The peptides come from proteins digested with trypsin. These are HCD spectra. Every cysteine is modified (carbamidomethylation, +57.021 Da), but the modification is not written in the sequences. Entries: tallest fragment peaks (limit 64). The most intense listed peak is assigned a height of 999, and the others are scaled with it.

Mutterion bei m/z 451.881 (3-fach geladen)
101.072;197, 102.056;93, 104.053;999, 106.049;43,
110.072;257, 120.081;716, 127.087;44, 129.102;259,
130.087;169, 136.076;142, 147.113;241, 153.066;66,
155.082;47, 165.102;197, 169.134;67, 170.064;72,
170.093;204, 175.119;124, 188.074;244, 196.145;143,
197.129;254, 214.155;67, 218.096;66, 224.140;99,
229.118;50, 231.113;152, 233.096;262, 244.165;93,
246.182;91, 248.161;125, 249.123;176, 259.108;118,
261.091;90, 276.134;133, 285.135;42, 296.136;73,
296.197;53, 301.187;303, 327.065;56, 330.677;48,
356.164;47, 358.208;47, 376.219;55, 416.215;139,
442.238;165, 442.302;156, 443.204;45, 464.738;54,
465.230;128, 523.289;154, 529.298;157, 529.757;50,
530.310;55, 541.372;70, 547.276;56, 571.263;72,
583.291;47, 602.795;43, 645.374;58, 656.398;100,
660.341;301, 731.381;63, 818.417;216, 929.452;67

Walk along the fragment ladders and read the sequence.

The 3+ precursor at m/z 451.881 corresponds to a neutral mass of 1352.621 Da.

y ions: C-terminus first, starting mass water plus a proton (19.018):
y1 147.113: +128.095 = K
y2 248.161: +101.048 = T
y3 376.219: +128.058 = Q
y4 523.289: +147.070 = F
y5 660.341: +137.052 = H
y6 731.381: +71.040 = A
y7 818.417: +87.036 = S
Delta mass, final y ion to intact peptide (MH+): 535.21 = a gap, left open

These singly charged ions give only part of the sequence: [535.21]SAHFQTK.

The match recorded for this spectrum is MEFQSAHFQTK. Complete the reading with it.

The gap of 535.21 is MEFQ, calculated 535.210.
The peptide's calculated mass is 1352.618 Da.

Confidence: 99%
Fragment annotation: 101.072 Q immonium; 102.056 E immonium; 104.053 M immonium; 110.072 H immonium; 120.081 F immonium; 129.102 y1-H2O; 130.087 y1-NH3; 147.113 y1; 233.096 a2; 248.161 y2; 261.091 b2; 276.134 int FQ; 285.135 int HF; 296.136 int SAH; 330.677 y5(2+); 358.208 y3-H2O; 376.219 y3; 443.204 int SAHF; 464.738 y8-H2O(2+); 465.230 y8-NH3(2+); 523.289 y4; 547.276 y9(2+); 602.795 y10-H2O(2+); 660.341 y5; 731.381 y6; 818.417 y7; 929.452 y8-NH3